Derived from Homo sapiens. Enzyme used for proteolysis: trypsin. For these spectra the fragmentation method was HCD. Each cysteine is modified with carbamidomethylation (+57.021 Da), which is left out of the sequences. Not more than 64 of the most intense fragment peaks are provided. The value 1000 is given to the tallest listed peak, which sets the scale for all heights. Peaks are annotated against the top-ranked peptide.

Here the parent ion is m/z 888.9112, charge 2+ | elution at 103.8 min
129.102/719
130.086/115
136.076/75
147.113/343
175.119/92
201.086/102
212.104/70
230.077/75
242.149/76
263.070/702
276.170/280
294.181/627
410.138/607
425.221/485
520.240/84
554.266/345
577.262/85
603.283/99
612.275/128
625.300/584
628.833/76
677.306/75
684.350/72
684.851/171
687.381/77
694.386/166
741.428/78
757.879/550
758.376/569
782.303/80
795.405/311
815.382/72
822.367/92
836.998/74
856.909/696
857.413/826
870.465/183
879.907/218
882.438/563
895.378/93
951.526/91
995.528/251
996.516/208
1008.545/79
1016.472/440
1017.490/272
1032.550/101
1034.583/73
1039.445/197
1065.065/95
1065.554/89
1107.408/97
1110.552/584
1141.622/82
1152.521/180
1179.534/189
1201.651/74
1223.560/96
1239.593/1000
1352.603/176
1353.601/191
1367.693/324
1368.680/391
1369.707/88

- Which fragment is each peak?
  m/z 1239.593: y11
m/z 857.413: p-CH4SO++ 13C
m/z 129.102: y1-H2O
m/z 263.070: b2
m/z 856.909: p-CH4SO++
m/z 294.181: y2
m/z 410.138: b3
m/z 1110.552: y10
m/z 625.300: y5
m/z 758.376: y13++ 13C
m/z 882.438: y8
m/z 757.879: y13++
m/z 425.221: y3
m/z 554.266: y4
m/z 147.113: y1
m/z 1367.693: y12
m/z 795.405: y7
m/z 276.170: y2-H2O
m/z 995.528: y9
m/z 879.907: p-H2O++
m/z 1039.445: b9
m/z 1353.601: b12 13C
m/z 1152.521: b10
m/z 1352.603: b12
m/z 130.086: y1-NH3
m/z 201.086: int(AE)
m/z 603.283: b11-H2O++
m/z 1223.560: b11
m/z 895.378: b7
m/z 520.240: int(DFKE)
m/z 782.303: b6
m/z 242.149: int(GIA)
m/z 684.350: y12++

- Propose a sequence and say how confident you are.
  M(ox)DFKEDLSGIAEMFK (confidence 0.99)